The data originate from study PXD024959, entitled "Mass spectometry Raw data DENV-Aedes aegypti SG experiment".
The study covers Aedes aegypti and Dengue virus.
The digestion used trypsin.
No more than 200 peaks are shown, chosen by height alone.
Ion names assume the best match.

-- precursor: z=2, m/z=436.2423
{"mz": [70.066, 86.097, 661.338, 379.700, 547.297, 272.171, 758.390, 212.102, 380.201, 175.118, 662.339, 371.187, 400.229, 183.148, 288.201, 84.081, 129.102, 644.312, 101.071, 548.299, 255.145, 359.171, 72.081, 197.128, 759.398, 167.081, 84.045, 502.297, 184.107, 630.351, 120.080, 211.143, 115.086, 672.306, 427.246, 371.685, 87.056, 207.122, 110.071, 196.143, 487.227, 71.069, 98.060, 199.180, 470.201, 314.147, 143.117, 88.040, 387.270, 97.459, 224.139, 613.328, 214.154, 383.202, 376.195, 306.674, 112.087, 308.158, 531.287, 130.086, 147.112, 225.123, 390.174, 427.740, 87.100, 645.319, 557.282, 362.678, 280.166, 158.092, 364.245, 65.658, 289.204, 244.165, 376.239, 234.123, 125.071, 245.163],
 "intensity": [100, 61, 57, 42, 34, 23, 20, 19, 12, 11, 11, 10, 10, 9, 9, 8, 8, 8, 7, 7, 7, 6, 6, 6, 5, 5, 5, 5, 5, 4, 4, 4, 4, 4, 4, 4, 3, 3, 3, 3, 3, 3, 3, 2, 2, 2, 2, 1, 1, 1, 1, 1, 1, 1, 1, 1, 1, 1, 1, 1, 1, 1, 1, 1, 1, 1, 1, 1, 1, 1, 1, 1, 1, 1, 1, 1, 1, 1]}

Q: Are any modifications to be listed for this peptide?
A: No, nothing to report.

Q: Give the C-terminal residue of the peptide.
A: Arginine, written R.

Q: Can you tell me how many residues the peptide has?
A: The peptide is 7 residues long.

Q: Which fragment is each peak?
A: imm. P = 70.066 | imm. P isotope = 71.069 | imm. Q-NH3 = 84.045 | imm. L/I = 86.097 | imm. N = 87.056 | imm. L/I isotope = 87.100 | imm. Q = 101.071 | imm. R-NH3 = 112.087 | imm. F = 120.080 | y1-NH3 = 158.092 | y1 = 175.118 | a2 = 183.148 | internal PN-CO = 184.107 | b2 = 211.143 | internal PN = 212.102 | y2-NH3 = 255.145 | y2 = 272.171 | b3-NH3 = 308.158 | internal PNF = 359.171 | y6-NH3(2+) = 371.187 | y6-NH3(2+) isotope = 371.685 | y6(2+) = 379.700 | y6(2+) isotope = 380.201 | y3-NH3 = 383.202 | internal NFQ = 390.174 | y3 = 400.229 | internal PNFQ = 487.227 | y4 = 547.297 | y4 isotope = 548.299 | y5-NH3 = 644.312 | y5-NH3 isotope = 645.319 | y5 = 661.338 | y5 isotope = 662.339 | y6 = 758.390 | y6 isotope = 759.398

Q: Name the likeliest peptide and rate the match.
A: {"LPNFQPR": "confident"}

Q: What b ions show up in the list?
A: b2.

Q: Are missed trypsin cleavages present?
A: There are none.